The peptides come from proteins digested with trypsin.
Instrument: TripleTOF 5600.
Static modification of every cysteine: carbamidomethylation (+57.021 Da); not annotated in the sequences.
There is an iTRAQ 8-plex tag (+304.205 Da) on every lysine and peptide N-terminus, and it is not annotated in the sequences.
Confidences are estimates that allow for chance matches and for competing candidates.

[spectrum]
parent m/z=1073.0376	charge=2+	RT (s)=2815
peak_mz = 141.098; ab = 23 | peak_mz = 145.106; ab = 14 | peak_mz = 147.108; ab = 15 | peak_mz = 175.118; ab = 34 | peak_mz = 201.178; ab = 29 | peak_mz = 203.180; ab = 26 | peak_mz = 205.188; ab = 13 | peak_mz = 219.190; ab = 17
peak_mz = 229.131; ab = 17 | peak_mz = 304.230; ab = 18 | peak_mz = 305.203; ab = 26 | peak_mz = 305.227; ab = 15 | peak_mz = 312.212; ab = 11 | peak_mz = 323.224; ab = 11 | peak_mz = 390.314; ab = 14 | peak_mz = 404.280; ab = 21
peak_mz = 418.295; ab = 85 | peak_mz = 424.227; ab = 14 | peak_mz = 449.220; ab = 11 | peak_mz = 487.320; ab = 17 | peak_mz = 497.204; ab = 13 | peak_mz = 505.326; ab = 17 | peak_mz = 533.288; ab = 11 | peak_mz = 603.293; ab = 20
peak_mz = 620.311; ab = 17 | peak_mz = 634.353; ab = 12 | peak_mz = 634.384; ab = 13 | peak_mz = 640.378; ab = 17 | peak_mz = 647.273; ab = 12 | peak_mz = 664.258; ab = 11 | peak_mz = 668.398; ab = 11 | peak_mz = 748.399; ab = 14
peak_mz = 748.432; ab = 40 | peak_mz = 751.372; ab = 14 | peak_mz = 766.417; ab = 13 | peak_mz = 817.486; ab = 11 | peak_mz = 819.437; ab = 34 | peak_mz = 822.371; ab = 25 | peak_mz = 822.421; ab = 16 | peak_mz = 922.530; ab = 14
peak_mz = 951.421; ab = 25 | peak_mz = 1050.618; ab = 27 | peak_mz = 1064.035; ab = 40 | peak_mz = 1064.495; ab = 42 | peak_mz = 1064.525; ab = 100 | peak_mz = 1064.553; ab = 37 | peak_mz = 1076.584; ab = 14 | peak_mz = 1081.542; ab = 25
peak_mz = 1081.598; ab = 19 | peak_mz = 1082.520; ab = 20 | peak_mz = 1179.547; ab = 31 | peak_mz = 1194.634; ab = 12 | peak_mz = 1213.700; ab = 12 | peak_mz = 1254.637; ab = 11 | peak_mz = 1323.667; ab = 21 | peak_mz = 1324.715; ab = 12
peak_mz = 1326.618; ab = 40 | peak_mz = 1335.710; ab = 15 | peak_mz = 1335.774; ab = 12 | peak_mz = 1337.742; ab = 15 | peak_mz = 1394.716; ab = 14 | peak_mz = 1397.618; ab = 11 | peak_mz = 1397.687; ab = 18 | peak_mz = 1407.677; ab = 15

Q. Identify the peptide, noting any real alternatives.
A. LSENAFDLEAMSMLNR (0.90)

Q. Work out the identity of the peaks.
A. 1064.525 = y9, 418.295 = b1, 1326.618 = y11, 1064.035 = p-H2O 2+, 819.437 = b5, 175.118 = y1, 1179.547 = y10, 951.421 = y8, 1081.542 = b7, 1323.667 = b9, 603.293 = y5-NH3, 487.320 = b2-H2O, 505.326 = b2, 620.311 = y5, 748.399 = b4, 751.372 = y6, 1394.716 = b10, 1194.634 = b8, 533.288 = y4

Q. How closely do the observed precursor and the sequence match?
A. Error in ppm: +2.7 (calculated m/z 1073.0347).

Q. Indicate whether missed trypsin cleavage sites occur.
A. No missed sites.

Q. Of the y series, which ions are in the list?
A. y1, y4, y5, y6, y8, y9, y10 and y11.

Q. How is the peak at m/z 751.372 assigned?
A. The m/z 751.372 peak is y6, meaning the last 6 residues (MSMLNR), charge 1+.